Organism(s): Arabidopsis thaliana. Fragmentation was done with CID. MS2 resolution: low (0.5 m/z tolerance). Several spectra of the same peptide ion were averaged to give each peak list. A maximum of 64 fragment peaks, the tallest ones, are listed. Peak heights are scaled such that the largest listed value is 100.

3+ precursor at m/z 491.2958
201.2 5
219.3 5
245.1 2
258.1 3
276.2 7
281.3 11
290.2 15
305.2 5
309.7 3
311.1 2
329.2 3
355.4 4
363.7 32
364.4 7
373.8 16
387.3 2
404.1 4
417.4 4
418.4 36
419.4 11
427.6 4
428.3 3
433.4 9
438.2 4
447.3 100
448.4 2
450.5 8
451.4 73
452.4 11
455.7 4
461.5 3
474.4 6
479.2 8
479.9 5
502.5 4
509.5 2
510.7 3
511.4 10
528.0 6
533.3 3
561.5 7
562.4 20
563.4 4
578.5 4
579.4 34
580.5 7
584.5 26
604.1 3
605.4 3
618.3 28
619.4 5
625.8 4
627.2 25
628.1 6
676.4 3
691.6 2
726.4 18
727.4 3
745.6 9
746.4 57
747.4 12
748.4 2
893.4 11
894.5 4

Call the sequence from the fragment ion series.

Precursor (3+) at m/z 491.2958: neutral mass 1470.866 Da.

y ions in order from the C-terminus, measured from water plus a proton (19.018):
y1 451.4: +432.4 = K(+304.21)
y2 579.4: +128.0 = Q
y3 726.4: +147.0 = F
Beyond the last y ion, up to the whole peptide (MH+): 745.5 = a stretch of undetermined residues

With a proton (1.007) as the starting point, the b ladder from the N-terminus reads:
b1 418.4: +417.4 = L/I with the terminal +304.21
b3 618.3: +199.9 = tentatively A + E, or C + P, or L/I + S, or T + V, order unknown
b4 746.4: +128.1 = Q
b5 893.4: +147.0 = F
How far from the last b ion to MH+ minus water? 560.5 = tentatively K(+304.21) + Q, order unknown

That gives (itraq8)-L<gap 199.9>QFQK(itraq8); these steps do not settle the rest. L = Leu or Ile.

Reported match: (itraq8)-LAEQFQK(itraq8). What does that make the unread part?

The gap of 199.9 is AE, calculated 200.080.
Total: 1470.866 Da calculated, 1470.866 Da from the precursor.

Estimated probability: 98%
Peaks accounted for: 451.4 is y1 | 579.4 is y2 | 290.2 is y2 2+ | 726.4 is y3 | 363.7 is y3 2+ | 418.4 is b1 | 618.3 is b3 | 746.4 is b4 | 373.8 is b4 2+ | 893.4 is b5 | 447.3 is b5 2+ | 511.4 is b6 2+ | 419.4 is b1 13C | 452.4 is y1 13C | 580.5 is y2 13C | 619.4 is b3 13C | 727.4 is y3 13C | 747.4 is b4 13C | 894.5 is b5 13C